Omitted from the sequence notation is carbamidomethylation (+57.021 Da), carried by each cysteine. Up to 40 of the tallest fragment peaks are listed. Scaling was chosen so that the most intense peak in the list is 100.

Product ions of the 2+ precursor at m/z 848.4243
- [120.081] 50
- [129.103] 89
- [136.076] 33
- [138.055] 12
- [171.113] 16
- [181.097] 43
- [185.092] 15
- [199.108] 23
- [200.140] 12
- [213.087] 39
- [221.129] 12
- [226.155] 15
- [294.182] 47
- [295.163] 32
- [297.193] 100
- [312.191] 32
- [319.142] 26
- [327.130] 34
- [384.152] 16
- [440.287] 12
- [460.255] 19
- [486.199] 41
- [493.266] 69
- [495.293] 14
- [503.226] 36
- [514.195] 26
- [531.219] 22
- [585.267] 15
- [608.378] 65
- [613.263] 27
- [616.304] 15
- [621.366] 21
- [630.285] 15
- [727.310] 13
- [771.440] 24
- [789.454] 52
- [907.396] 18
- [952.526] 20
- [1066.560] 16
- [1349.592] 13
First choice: PDNGFVNYPAKPTLY
Chance of being right: 0.99
Mods: none | Molecular formula: C80H114N18O23 | Monoisotopic mass: 1694.8304 Da | Backbone bonds with an ion: 10 of 14 | Organism: Homo sapiens | Measured neutral mass: 1694.834 Da
Ions assigned: {"297.19": "internal PAK", "493.27": "y4", "608.38": "internal PAKPTL", "789.45": "y7", "120.08": "immonium F", "294.18": "internal PTL-H2O", "181.10": "internal PT-H2O", "213.09": "b2", "503.23": "a5", "327.13": "b3", "136.08": "immonium Y", "295.16": "y2", "312.19": "internal PTL", "613.26": "b6-NH3", "319.14": "internal NGF", "514.20": "b5-NH3", "771.44": "y7-H2O", "199.11": "internal PT", "531.22": "b5", "621.37": "y5", "952.53": "y8", "460.26": "internal YPAK", "907.40": "b8", "384.15": "b4", "1066.56": "y9", "171.11": "internal PT-CO", "630.29": "b6", "185.09": "a2", "226.16": "internal KP", "495.29": "internal PAKPT", "727.31": "b7-NH3", "200.14": "internal AK", "440.29": "internal KPTL"}

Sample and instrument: Taxonomy: Homo sapiens. Note that fragmentation was by HCD.